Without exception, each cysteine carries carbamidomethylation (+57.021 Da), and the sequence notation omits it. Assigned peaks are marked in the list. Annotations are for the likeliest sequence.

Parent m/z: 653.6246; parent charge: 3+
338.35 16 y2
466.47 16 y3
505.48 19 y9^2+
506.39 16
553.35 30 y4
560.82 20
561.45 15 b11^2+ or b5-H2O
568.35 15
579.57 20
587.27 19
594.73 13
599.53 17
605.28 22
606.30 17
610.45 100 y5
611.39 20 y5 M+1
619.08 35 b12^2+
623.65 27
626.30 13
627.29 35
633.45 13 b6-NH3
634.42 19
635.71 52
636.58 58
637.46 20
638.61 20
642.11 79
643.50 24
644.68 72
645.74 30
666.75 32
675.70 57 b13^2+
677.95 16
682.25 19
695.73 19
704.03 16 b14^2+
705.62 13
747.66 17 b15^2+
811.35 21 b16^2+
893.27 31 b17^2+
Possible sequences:
1. HDPTQADGQGNDLGSQYR: low, 50%
2. HDPTQADGQGNDIGSQYR: low, 50%
The sequence fits with Ile and with Leu.

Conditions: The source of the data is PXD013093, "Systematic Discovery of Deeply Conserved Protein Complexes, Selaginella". The sample material stems from Selaginella moellendorffii. Experimental condition: run type: fraction series; material: green tissue; extract: native protein extract, size exclusion chromatography; fraction: SEC fraction 30. The digesting enzyme was trypsin. Mass spectrometer: Orbitrap Fusion Lumos. Fragment m/z values are accurate only to about 0.5.